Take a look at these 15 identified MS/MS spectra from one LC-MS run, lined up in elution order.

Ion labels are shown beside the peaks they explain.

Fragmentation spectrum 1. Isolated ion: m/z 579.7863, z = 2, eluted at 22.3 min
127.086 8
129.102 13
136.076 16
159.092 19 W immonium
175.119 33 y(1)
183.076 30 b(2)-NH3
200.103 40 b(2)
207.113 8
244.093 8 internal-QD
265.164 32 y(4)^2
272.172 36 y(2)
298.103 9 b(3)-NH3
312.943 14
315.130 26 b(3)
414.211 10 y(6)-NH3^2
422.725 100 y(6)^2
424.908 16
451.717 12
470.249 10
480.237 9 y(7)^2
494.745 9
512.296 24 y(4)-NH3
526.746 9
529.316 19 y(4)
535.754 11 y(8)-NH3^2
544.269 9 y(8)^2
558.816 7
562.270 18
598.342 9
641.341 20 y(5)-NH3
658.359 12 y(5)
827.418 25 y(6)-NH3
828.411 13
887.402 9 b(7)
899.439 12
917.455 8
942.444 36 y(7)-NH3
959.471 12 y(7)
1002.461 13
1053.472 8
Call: AQDWETRPR
P(correct): 99%
Elemental formula: C49H75N17O16 | Mass error: +0.2 ppm | Intensity explained: 72% | Taxon: Salpingoeca rosetta

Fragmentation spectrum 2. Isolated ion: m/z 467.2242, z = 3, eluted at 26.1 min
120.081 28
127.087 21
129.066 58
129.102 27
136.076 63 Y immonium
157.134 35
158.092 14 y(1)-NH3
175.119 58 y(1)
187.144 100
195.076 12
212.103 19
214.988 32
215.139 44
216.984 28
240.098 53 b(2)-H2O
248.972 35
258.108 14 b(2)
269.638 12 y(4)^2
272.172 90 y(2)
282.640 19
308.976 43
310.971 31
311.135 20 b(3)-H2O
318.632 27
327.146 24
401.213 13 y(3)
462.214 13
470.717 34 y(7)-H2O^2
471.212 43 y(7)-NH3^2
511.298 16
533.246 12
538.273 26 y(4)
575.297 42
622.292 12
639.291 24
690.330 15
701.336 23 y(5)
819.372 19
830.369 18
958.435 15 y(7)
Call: EQAIQEYHEPR
P(correct): 99%
Elemental formula: C60H90N18O21 | Mass error: -1.4 ppm | Intensity explained: 39%

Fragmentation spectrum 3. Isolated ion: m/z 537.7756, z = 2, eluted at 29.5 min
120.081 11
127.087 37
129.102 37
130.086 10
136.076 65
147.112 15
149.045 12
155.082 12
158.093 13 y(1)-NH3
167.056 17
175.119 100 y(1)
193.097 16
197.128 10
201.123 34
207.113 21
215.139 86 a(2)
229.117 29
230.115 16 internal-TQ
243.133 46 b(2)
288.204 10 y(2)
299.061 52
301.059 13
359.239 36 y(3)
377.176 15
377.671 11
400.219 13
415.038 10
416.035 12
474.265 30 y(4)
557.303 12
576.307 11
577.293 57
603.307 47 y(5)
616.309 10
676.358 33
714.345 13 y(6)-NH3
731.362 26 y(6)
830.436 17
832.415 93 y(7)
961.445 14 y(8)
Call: LETQEDAIR
P(correct): 99%
Elemental formula: C44H75N13O18 | Mass error: +1.3 ppm | Intensity explained: 47% | Taxon: Salpingoeca rosetta

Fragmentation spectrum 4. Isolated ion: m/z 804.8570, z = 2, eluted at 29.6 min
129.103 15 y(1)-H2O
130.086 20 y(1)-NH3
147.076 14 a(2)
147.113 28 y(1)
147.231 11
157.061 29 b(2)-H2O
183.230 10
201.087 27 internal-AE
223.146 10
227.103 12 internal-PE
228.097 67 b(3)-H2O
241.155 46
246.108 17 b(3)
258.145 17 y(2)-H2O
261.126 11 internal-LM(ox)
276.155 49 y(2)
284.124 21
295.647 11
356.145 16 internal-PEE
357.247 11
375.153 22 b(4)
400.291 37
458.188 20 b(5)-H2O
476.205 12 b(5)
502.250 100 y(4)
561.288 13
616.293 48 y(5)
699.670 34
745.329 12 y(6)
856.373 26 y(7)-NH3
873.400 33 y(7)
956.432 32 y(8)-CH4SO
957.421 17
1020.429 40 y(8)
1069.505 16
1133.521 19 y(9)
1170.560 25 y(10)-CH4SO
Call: SSAETLM(ox)QENPEEK
P(correct): 99%
Elemental formula: C64H105N17O29S | Mass error: +0.6 ppm | Intensity explained: 75% | Taxon: Salpingoeca rosetta

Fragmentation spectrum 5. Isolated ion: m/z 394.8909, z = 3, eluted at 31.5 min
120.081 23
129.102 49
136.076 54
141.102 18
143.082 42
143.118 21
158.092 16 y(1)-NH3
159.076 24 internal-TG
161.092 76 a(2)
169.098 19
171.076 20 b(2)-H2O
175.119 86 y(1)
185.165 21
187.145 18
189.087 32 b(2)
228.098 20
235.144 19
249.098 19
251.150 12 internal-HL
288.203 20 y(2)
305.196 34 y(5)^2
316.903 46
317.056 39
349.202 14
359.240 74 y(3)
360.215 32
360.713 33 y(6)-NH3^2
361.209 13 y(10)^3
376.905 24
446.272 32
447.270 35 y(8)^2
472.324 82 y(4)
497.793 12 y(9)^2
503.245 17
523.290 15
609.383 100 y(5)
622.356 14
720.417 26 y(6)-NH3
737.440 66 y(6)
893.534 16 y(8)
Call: TSTGVQHLALR
P(correct): 99%
Elemental formula: C50H87N17O16 | Mass error: -0.7 ppm | Intensity explained: 58% | Taxon: Salpingoeca rosetta

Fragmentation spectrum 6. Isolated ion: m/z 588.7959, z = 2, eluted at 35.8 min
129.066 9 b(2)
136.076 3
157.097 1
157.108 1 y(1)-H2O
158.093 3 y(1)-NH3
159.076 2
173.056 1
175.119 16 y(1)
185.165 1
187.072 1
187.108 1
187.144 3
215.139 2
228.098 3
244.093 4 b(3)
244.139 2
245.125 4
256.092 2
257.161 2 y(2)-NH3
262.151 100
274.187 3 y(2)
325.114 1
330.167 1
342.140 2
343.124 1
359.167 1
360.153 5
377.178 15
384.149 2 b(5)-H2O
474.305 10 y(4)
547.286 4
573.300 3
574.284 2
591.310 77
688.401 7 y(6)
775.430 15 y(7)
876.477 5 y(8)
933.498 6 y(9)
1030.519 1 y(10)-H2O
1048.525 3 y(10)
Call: GADGTSVDTVVR
P(correct): 99%
Elemental formula: C47H81N15O20 | Mass error: -0.8 ppm | Intensity explained: 27% | Taxon: Salpingoeca rosetta

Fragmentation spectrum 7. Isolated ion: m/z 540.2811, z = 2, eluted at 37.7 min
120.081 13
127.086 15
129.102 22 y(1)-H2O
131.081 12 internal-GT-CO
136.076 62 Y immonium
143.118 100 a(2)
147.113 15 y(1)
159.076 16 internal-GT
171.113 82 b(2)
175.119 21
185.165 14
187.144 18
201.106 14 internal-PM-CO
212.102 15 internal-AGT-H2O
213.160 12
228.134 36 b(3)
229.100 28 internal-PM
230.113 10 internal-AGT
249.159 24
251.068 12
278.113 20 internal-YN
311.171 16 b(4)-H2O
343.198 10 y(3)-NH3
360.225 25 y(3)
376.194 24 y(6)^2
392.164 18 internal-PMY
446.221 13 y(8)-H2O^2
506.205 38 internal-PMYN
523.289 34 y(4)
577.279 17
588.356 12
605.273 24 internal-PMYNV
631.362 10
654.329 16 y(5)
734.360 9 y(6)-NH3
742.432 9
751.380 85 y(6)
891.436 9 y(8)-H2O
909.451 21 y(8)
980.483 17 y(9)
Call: VAGTPMYNVK
P(correct): 99%
Elemental formula: C48H78N12O14S | Mass error: -0.4 ppm | Intensity explained: 82%

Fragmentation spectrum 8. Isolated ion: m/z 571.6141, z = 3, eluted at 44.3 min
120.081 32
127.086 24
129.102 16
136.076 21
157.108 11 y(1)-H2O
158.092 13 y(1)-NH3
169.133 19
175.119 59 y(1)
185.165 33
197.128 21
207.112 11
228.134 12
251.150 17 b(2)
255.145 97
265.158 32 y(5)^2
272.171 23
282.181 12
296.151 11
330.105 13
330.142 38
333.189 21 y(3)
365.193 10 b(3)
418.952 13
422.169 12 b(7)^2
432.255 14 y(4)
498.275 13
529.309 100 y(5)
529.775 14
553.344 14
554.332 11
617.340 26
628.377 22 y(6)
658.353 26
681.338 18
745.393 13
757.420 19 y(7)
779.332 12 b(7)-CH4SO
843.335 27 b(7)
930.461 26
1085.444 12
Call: IHNSDM(ox)ELEVPVSAR
P(correct): 99%
Elemental formula: C71H117N21O26S | Mass error: +0.3 ppm | Intensity explained: 39% | Taxon: Salpingoeca rosetta

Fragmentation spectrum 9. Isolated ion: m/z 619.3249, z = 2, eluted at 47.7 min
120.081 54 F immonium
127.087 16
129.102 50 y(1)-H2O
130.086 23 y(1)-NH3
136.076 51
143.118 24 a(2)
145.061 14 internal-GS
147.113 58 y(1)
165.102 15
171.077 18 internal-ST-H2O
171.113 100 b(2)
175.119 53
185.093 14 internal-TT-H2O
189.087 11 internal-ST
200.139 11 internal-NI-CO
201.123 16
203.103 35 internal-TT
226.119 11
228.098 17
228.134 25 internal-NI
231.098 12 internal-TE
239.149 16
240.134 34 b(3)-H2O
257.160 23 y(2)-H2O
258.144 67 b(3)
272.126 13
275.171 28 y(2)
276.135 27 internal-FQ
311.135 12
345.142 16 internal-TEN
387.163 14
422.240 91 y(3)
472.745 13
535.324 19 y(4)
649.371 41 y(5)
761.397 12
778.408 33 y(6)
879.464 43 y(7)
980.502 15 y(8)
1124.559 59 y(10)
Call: IGSTTENIFQK
P(correct): 99%
Elemental formula: C54H88N14O19 | Mass error: +0.2 ppm | Intensity explained: 79% | Taxon: Salpingoeca rosetta

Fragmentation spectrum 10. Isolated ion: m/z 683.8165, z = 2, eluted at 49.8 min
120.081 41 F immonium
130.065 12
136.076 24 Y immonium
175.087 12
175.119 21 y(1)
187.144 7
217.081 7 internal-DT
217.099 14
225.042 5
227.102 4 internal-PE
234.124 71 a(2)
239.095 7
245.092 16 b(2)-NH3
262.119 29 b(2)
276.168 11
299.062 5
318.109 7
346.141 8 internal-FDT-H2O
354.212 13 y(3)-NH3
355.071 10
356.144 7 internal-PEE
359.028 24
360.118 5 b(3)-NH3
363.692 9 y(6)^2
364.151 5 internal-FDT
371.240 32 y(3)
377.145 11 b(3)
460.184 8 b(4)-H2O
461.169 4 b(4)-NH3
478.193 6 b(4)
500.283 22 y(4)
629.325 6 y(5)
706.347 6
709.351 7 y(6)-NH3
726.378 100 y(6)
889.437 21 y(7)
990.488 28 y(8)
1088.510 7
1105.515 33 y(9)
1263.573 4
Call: NFDTYPEEPVR
P(correct): 99%
Elemental formula: C61H87N15O21 | Mass error: -1.2 ppm | Intensity explained: 81% | Taxon: Salpingoeca rosetta

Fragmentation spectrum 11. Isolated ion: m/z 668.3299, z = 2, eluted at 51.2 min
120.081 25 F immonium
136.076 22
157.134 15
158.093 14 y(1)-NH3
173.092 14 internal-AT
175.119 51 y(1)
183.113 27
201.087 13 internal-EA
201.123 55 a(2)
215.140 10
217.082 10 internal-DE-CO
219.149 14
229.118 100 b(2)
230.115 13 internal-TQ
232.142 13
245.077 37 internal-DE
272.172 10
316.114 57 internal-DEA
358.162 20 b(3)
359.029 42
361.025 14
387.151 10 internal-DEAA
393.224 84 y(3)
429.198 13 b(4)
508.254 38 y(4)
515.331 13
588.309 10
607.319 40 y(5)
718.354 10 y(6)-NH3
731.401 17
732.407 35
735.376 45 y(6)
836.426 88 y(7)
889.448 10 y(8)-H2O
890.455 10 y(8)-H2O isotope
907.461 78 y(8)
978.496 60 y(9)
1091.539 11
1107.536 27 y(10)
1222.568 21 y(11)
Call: LDEAATQVDFAR
P(correct): 99%
Elemental formula: C57H90N16O21 | Mass error: -1.0 ppm | Intensity explained: 79% | Taxon: Salpingoeca rosetta

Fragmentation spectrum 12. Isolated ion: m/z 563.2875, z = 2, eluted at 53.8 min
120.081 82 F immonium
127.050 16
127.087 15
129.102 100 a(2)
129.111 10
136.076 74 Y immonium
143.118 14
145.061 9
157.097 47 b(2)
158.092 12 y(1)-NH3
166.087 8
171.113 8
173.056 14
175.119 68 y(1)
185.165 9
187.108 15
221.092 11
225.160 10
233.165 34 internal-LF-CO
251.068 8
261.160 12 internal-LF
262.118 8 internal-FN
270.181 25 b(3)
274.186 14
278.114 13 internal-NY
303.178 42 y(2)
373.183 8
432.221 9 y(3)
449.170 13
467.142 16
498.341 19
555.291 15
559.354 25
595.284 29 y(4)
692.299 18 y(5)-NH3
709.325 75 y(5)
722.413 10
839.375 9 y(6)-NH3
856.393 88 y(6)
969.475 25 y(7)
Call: GVLFNYEQR
P(correct): 99%
Elemental formula: C51H76N14O15 | Mass error: -0.9 ppm | Intensity explained: 74% | Taxon: Salpingoeca rosetta

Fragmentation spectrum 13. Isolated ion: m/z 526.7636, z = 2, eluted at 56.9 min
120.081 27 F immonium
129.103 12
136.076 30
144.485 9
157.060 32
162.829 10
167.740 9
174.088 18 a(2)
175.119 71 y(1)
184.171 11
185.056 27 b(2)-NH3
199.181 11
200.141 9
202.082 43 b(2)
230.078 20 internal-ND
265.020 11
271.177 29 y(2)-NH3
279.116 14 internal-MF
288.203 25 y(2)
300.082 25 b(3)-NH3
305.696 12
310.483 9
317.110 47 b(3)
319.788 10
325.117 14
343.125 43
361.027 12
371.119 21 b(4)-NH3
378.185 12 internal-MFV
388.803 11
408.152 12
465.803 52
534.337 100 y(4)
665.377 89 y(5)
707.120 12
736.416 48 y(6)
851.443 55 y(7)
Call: SNDAMFVIR
P(correct): 99%
Elemental formula: C45H73N13O14S | Mass error: +0.6 ppm | Intensity explained: 67% | Taxon: Salpingoeca rosetta

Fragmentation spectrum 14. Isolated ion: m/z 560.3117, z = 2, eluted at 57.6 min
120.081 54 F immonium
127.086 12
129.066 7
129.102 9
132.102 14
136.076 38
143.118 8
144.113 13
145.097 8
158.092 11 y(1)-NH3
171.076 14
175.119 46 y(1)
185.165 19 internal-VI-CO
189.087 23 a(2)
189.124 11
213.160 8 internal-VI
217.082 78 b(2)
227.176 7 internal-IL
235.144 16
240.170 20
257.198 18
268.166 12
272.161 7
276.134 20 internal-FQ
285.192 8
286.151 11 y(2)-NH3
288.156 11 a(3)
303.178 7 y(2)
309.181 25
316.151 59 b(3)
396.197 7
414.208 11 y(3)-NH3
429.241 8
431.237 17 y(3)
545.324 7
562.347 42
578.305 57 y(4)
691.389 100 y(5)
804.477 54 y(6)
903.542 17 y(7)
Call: TDVILFQQR
P(correct): 99%
Elemental formula: C50H82N14O15 | Mass error: +0.4 ppm | Intensity explained: 67% | Taxon: Salpingoeca rosetta

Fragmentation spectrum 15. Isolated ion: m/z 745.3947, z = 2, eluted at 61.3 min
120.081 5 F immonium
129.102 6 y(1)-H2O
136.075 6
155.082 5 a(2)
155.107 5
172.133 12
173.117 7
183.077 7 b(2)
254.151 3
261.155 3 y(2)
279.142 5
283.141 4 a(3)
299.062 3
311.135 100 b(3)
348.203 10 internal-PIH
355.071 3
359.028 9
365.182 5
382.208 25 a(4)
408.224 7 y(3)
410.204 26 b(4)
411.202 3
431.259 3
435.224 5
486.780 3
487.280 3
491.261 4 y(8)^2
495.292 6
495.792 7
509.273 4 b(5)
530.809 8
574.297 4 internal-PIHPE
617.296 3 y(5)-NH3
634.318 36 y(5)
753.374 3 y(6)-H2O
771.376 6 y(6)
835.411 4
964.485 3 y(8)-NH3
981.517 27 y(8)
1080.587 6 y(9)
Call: (pyro)-QAQVVPIHPEFNK
P(correct): 99%
Elemental formula: C69H104N18O19 | Mass error: +1.6 ppm | Intensity explained: 74% | Taxon: Salpingoeca rosetta

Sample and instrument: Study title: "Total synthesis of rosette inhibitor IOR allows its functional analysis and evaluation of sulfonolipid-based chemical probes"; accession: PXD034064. Digestion: trypsin.